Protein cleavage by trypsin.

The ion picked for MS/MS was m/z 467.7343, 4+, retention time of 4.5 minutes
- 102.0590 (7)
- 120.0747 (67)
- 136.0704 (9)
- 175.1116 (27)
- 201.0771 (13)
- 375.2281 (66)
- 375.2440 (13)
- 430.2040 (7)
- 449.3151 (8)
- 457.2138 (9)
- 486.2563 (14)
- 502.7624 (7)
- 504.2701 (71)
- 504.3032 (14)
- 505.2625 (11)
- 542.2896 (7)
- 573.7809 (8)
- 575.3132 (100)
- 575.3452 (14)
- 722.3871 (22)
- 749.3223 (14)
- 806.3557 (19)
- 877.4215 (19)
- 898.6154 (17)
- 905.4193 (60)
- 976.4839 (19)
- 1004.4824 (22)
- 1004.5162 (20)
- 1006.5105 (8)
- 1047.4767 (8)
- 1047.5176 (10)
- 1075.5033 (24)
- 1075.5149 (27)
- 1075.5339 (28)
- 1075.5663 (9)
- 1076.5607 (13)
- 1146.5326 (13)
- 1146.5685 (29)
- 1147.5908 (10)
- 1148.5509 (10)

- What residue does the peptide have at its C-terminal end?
  Arginine [R].

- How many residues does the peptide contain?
  17 residues long.

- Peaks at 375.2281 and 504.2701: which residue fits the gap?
  Here the gap is 129.0420, a match for glutamate (E) with its residue mass of 129.0426.

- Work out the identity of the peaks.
  375.2281,y3 +SLR
504.2701,y4 +E
575.3132,y5 +A
722.3871,y6 +F
749.3223,b6
806.3557,b7 +G
905.4193,b8 +V
1004.4824,b9 +V
1075.5149,b10 +A
1146.5685,b11 +A
573.7809,b11++
877.4215,a8
976.4839,a9
1047.5176,a10

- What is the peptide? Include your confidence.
  N[Deamidated]GYLYHGVVAAFAESLR - 0.95

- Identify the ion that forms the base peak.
  The ion at m/z 575.3132 is y5, corresponding to the last 5 residues (AESLR), charge 1+.